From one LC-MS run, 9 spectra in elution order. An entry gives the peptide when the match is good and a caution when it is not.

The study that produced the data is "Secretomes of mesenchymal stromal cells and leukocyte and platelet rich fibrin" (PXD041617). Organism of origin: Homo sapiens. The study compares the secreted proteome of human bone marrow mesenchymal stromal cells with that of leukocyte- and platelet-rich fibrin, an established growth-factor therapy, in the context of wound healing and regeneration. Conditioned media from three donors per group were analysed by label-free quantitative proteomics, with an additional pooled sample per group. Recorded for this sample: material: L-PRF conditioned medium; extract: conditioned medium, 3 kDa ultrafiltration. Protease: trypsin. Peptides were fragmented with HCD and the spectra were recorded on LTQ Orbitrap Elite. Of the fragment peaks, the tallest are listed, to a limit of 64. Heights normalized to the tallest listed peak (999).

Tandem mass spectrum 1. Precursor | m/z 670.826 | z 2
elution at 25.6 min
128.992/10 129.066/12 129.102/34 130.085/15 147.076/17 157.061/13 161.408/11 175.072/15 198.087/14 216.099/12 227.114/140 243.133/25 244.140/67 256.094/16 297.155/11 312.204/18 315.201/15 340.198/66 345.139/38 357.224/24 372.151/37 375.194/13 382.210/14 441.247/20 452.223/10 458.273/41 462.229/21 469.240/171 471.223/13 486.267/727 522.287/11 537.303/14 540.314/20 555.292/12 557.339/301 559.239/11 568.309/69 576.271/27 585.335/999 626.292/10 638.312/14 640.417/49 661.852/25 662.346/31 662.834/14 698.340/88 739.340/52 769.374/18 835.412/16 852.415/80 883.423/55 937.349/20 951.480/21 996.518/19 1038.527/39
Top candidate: GSEAINAPGDNPAK 0.85
Monoisotopic mass: 1339.6368 Da
Marked peaks:
698.340 → y7
883.423 → y9
345.139 → b4
129.102 → y1-H2O
996.518 → y10
769.374 → y8
256.094 → b3-H2O
130.085 → y1-NH3
315.201 → y3

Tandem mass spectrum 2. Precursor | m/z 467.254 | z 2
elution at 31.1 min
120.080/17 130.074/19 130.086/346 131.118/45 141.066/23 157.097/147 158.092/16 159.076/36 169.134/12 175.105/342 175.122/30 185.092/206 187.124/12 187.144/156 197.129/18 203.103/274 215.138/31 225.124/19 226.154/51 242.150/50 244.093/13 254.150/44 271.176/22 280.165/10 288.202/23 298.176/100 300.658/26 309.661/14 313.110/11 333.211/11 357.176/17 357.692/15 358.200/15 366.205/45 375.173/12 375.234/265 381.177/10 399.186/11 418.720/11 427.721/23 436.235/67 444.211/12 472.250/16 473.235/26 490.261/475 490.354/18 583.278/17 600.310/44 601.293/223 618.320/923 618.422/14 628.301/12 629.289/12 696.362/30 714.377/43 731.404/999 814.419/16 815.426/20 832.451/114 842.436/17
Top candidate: TTISENLR 0.60
Marked peaks:
731.404 → y6
618.320 → y5
175.105 → a2
203.103 → b2
601.293 → y5-NH3
185.092 → b2-H2O
187.144 → int. TI-CO
832.451 → y7
298.176 → b3-H2O
366.205 → y6 2+
600.310 → y5-H2O
714.377 → y6-NH3
215.138 → int. TI
300.658 → y5-H2O 2+
288.202 → y2
271.176 → y2-NH3
815.426 → y7-NH3
197.129 → int. TI-H2O
357.176 → int. ENL
158.092 → y1-NH3
357.692 → y6-NH3 2+
309.661 → y5 2+
244.093 → int. EN
444.211 → int. ISEN

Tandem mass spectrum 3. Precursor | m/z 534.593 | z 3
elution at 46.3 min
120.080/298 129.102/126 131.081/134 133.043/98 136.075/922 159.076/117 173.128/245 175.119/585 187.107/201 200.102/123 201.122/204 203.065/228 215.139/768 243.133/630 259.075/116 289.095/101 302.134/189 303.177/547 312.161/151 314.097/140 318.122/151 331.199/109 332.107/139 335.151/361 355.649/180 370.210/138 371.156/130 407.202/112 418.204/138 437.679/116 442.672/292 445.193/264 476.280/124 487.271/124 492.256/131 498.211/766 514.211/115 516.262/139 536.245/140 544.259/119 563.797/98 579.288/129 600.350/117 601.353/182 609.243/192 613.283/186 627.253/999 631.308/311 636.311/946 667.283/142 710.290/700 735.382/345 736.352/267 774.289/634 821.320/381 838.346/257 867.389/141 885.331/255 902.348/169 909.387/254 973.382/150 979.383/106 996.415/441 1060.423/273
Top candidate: IDKTDYMVGSYGPR 0.90
Monoisotopic mass: 1600.7555 Da
Marked peaks:
636.311 → y6
136.075 → imm(Y)
175.119 → y1
735.382 → y7
736.352 → b6
201.122 → a2
867.389 → b7
492.256 → y4
579.288 → y5
Probably co-isolated: LESDVSAQM[+15.9949]EYC[+57.0215]R, 3+, precursor 535.23. Ions: b2 243.133, y2 335.151, b4 445.193, y3 498.211, b5 544.259, y4 627.253, y5 774.289, y6 902.348, y7 973.382, y8 1060.423

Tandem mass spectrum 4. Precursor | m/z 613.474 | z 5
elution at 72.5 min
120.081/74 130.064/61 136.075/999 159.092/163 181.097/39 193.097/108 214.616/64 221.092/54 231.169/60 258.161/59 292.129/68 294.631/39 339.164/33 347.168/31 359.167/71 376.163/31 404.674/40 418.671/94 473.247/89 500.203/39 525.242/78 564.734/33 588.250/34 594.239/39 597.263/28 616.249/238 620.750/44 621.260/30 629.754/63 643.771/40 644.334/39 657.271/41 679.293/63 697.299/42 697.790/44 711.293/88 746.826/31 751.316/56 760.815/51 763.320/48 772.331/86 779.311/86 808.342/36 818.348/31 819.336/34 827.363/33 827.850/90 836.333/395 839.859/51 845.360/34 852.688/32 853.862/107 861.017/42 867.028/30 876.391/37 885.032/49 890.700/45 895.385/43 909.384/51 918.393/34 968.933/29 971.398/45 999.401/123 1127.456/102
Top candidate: no peptide assigned

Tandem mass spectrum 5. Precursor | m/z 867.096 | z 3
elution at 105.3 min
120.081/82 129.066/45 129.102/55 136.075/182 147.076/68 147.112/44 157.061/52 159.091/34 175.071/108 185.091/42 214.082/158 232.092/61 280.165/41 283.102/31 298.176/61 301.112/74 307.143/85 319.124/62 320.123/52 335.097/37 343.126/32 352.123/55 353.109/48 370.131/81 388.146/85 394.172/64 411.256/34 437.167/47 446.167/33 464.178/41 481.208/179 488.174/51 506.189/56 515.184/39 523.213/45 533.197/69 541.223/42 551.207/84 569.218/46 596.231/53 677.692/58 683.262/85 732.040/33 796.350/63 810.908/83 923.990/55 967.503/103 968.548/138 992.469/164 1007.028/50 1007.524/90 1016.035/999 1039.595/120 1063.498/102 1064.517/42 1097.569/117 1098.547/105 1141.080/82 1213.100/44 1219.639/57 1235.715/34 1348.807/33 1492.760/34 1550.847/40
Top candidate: unassigned

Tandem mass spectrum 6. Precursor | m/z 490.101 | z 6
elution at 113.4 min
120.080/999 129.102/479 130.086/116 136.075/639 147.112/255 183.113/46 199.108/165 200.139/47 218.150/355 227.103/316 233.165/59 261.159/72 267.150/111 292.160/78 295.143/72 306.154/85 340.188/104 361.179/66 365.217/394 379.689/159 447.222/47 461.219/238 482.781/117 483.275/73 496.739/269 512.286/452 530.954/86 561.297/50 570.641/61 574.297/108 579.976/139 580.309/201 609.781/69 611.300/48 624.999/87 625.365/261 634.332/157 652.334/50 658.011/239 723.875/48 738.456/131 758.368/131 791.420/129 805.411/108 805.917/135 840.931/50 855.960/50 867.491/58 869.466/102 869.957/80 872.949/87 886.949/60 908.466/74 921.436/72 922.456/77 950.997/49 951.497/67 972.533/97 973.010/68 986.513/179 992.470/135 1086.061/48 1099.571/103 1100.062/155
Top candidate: not identified

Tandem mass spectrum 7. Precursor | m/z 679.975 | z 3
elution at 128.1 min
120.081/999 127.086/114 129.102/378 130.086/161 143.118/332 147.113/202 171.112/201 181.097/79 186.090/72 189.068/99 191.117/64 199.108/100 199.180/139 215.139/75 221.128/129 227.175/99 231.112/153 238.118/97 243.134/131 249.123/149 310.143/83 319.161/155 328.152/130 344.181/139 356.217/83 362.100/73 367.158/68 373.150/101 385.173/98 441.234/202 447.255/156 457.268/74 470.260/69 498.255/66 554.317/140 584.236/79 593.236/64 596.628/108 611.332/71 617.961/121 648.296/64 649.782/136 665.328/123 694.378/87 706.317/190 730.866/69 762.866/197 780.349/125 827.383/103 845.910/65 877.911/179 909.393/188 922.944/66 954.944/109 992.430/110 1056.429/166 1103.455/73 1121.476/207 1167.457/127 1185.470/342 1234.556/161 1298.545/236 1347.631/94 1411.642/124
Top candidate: unassigned

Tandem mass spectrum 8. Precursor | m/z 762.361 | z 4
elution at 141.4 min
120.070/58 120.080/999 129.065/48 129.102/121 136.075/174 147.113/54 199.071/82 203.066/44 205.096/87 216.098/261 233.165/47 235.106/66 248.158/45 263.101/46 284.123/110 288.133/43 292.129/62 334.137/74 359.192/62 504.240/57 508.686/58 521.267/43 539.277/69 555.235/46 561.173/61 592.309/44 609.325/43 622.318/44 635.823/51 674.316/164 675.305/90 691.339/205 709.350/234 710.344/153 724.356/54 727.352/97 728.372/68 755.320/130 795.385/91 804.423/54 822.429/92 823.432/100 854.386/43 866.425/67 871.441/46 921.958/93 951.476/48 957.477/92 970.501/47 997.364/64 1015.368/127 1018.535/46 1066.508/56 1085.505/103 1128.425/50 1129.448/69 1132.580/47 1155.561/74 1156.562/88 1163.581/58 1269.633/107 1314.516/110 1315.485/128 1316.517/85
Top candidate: TNISDEESEQATEMLVHNAQNLMQSVK 0.90
Monoisotopic mass: 3045.4019 Da
Marked peaks:
216.098 → b2
129.102 → y1-H2O
1269.633 → y11
921.958 → y16 2+
957.477 → y17 2+
199.071 → b2-NH3
147.113 → y1
724.356 → y19 3+
1132.580 → y10
1018.535 → y9
871.441 → y15 2+
592.309 → y5

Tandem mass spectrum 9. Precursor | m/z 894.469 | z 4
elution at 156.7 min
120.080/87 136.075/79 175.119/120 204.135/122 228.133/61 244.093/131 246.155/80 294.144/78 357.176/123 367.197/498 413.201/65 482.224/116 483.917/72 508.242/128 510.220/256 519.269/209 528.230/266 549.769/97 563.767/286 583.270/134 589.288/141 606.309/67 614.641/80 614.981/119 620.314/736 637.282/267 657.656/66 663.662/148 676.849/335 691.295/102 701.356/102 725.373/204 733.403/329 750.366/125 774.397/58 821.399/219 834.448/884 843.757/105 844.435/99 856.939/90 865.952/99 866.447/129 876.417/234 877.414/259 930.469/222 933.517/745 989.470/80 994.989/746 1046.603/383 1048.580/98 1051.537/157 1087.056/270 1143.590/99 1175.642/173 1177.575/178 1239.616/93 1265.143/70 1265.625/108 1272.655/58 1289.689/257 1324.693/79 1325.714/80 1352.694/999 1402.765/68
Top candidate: not identified